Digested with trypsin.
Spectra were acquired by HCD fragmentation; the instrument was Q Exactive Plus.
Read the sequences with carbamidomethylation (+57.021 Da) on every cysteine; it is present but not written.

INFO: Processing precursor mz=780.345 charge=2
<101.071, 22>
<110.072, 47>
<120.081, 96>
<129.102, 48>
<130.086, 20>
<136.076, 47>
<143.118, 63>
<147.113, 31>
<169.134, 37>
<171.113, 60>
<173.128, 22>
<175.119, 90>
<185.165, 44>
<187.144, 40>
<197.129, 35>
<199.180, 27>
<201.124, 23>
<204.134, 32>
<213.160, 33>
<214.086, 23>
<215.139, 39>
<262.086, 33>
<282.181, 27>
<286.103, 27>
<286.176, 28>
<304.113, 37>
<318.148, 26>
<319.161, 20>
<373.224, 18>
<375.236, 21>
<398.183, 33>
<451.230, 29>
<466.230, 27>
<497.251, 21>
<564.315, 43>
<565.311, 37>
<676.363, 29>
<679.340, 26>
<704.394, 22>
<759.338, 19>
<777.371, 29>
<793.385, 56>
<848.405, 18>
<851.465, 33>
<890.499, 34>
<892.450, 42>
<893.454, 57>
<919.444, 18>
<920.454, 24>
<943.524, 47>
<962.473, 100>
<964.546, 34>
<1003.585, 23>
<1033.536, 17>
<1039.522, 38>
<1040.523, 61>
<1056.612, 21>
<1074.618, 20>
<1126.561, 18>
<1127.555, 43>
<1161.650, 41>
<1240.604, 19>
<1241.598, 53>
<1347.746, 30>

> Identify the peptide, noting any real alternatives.
  TSDFM[+15.9949]PWNVFDGK | 99%

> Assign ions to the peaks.
* 120.081 = Imm-F
* 129.102 = y1-H2O
* 130.086 = y1-NH3
* 147.113 = y1
* 204.134 = y2
* 286.103 = b3-H2O
* 304.113 = b3
* 319.161 = y3
* 466.230 = y4
* 679.340 = y6
* 962.473 = y8
Looks chimeric with: KIADSIGCSTNNILFLTDVTR/3 at m/z 780.07, with y1 175.119, y3 375.236, y6 704.394, y7 851.465, y8 964.546